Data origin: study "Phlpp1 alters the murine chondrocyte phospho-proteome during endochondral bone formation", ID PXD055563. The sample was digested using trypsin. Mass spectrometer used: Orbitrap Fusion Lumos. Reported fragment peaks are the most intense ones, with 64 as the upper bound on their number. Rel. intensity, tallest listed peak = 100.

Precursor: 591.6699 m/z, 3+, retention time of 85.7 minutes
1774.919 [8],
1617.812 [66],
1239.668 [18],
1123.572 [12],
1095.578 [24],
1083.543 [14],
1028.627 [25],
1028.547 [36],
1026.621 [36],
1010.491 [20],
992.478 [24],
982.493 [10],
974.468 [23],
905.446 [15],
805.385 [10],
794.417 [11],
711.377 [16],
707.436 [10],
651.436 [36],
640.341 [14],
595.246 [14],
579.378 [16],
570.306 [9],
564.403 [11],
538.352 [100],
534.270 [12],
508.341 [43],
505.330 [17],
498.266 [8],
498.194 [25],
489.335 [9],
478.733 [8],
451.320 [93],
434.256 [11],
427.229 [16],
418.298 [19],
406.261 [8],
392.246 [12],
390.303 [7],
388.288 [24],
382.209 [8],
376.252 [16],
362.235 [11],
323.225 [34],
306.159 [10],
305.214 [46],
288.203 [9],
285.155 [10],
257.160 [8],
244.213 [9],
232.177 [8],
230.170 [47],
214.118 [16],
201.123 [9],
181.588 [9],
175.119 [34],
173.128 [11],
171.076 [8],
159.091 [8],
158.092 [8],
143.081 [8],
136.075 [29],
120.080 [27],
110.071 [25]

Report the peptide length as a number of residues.
Residues: 20.

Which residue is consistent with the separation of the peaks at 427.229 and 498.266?
Gap: 71.037 | Match: alanine (A) | Residue mass: 71.037

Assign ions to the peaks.
ion	m/z
y1	451.320
y2	508.341
y3	579.378
y5	707.436
b2	143.081
b3	214.118
b4	285.155
b6	427.229
b7	498.266
b9	640.341
b10	711.377
a4	257.160
cleaved tag	305.214

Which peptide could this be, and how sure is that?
{"AAAAAAAAAAAAAAAGAAGK(tmtpro)": "99%"}

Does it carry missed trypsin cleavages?
None were missed.

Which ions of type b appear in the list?
b2, b3, b4, b6, b7, b9 and b10.

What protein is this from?
Solute carrier family 12 member 2 (Slc12a2, P55012), residues 90 to 109.